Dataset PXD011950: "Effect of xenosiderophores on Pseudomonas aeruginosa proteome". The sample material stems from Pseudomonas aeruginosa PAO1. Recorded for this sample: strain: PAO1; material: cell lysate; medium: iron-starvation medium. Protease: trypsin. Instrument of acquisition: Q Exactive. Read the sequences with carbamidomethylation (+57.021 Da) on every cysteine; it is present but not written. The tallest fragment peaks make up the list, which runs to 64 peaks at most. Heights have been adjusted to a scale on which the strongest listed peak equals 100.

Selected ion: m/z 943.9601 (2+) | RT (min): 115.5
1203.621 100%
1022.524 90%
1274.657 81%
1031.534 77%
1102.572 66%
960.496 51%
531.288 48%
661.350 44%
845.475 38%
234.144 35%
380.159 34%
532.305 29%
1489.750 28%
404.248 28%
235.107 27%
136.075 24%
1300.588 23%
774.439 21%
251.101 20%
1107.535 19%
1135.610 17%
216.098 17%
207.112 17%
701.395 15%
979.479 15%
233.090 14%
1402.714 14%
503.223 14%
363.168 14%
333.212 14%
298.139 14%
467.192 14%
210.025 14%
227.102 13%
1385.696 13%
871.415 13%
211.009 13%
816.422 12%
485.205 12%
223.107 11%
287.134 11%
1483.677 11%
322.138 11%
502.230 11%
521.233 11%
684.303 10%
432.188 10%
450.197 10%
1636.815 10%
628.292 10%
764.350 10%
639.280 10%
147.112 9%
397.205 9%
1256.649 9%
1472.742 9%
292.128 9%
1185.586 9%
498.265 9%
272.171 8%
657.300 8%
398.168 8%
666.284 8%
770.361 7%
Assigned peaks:
- 147.11: y1 +K
- 234.14: y2 +S
- 333.21: y3 +V
- 404.25: y4 +A
- 532.31: y5 +Q
- 661.35: y6 +E
- 774.44: y7 +I
- 845.48: y8 +A
- 960.50: y9 +D
- 1031.53: y10 +A
- 1102.57: y11 +A
- 1203.62: y12 +T
- 1274.66: y13 +A
- 1402.71: y14 +Q
- 1489.75: y15 +S
- 1636.82: y16 +F
- 251.10: b2 +YS
- 398.17: b3 +F
- 485.21: b4 +S
- 684.30: b6 +QA
- 1483.68: b14
- 1256.65: y13-H2O
- 1385.70: y14-NH3
- 233.09: b2-H2O
- 380.16: b3-H2O
- 467.19: b4-H2O
- 666.28: b6-H2O
- 223.11: a2
- 207.11: int. SF-CO
- 216.10: int. SQ
- 235.11: int. SF
- 287.13: int. SQA
- 322.14: int. SFS
- 363.17: int. FSQ
- 450.20: int. SFSQ
- 136.08: Y immonium
First choice: YSFSQATAADAIEQAVSK (0.99)
PTMs: none | Formula: C82H127N21O30 | Theoretical neutral mass: 1885.9058 Da | Mass error: -0.1 ppm | Taxon: Pseudomonas aeruginosa | Residues whose order the peaks leave open: Y1-S2
Another precursor seems to contribute: QRIPDGDAQGFDPEAVLPEVAQPEPR [z=3] - y2 272.17, y4 498.27, y9 1022.52, y10 1135.61, b12 1300.59